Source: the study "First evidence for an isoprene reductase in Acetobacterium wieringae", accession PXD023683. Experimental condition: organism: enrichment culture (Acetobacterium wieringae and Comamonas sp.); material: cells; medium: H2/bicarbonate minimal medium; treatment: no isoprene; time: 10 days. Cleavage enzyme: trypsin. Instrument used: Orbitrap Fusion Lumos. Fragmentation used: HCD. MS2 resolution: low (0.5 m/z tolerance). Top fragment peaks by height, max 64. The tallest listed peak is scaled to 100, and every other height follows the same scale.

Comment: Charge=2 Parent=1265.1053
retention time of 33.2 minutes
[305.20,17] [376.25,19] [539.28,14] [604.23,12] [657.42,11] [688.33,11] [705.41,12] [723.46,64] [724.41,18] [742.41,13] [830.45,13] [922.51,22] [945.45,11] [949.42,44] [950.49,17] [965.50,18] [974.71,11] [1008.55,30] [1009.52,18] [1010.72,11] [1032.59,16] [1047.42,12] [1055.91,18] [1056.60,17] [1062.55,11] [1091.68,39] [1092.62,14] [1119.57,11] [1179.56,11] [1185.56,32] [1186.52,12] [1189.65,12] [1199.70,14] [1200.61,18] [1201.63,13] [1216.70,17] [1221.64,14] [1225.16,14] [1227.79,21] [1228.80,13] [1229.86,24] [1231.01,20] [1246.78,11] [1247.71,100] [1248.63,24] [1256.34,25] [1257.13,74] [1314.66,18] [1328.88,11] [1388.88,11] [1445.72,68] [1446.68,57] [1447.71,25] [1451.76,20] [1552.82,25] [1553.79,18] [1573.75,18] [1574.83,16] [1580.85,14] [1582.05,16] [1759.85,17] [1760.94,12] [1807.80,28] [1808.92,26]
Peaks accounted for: 949.42 -> y(8) | 1062.55 -> y(9) +I | 1445.72 -> y(13) | 723.46 -> y(13)^2+ | 1573.75 -> y(14) +K | 1759.85 -> y(15) +W | 965.50 -> y(17)^2+ +GI | 657.42 -> b(6) | 1580.85 -> b(14) | 742.41 -> a(7) | 1056.60 -> a(9) | 1256.34 -> precursor-18^2+ | 950.49 -> y(8) isotope | 1446.68 -> y(13) isotope | 1574.83 -> y(14) isotope | 1760.94 -> y(15) isotope
Candidate peptides: {"NNIEEGIWKPNTAIPSESEMNR": "90%"}
Modifications: none
Molecular formula: C107H169N31O38S
Calculated mass: 2528.1966 Da
Matched intensity: 30%
Backbone bonds with an ion: 7 of 21
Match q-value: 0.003